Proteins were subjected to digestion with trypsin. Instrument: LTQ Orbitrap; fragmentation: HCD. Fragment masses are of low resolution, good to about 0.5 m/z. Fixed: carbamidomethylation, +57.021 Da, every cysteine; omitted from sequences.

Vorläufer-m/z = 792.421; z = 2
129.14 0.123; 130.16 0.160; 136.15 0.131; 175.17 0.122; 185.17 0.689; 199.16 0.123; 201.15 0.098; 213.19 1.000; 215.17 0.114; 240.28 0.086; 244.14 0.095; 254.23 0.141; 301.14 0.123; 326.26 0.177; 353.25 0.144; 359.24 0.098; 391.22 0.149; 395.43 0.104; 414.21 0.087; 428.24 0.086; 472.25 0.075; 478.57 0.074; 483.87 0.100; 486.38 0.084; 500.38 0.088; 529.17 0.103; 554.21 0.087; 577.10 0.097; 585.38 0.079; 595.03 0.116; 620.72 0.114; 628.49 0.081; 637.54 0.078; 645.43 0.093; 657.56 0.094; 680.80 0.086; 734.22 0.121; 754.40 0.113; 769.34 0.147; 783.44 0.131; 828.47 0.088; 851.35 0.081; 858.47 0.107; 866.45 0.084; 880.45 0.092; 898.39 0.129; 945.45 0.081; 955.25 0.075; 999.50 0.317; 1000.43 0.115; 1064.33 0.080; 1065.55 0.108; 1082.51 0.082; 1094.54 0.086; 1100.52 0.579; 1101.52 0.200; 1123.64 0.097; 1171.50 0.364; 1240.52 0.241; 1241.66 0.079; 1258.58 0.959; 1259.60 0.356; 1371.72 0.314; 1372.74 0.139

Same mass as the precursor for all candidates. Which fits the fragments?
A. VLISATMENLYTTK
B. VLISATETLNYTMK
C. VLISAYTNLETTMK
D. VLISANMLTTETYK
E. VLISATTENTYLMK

Result: E, VLISATTENTYLMK. For the b and y ions, the match counts are 10 for A, 11 for B, 7 for C, 8 for D and 14 for E.

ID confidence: high
Annotation: b2 213.19; y11 1258.58; a2 185.17; y9 1100.52; y10 1171.50; y11 isotope 1259.60; y8 999.50; y12 1371.72; y9 isotope 1101.52; b3 326.26; y1-NH3 130.16; y3 391.22; y6 769.34; y12 isotope 1372.74; p-H2O 2+ 783.44; imm Y 136.15; y7 898.39; y1-H2O 129.14; y8 isotope 1000.43; y7-H2O 880.45; y8 2+ 500.38; y4 554.21; y9-H2O 1082.51; b6 585.38